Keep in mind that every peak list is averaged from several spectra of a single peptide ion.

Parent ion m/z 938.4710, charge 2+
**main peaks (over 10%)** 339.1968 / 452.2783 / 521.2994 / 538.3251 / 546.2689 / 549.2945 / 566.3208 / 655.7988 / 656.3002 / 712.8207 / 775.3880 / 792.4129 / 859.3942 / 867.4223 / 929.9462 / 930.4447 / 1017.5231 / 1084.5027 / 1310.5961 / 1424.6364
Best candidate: AAPVLNPEPGAPTDWQGR
Reliability: 90%
Modifications: none; Chemical formula: C83H126N24O26; Calculated monoisotopic mass: 1874.9275 Da; Backbone bonds with an ion: 7 of 17
Peak annotations:
546.2689: y4
859.3942: y7
1084.5027: y10
1310.5961: y12
655.7988: y12++
1424.6364: y13
712.8207: y13++
867.4223: y16++
339.1968: b4
452.2783: b5
566.3208: b6
792.4129: b8
1017.5231: b11
549.2945: b6-NH3
775.3880: b8-NH3
538.3251: a6
929.9462: precursor-NH3++
521.2994: internal PVLNP
656.3002: y12++ isotope
930.4447: precursor-NH3++ isotope

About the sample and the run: The sample was prepared from Zea mays. Fragmentation: CID.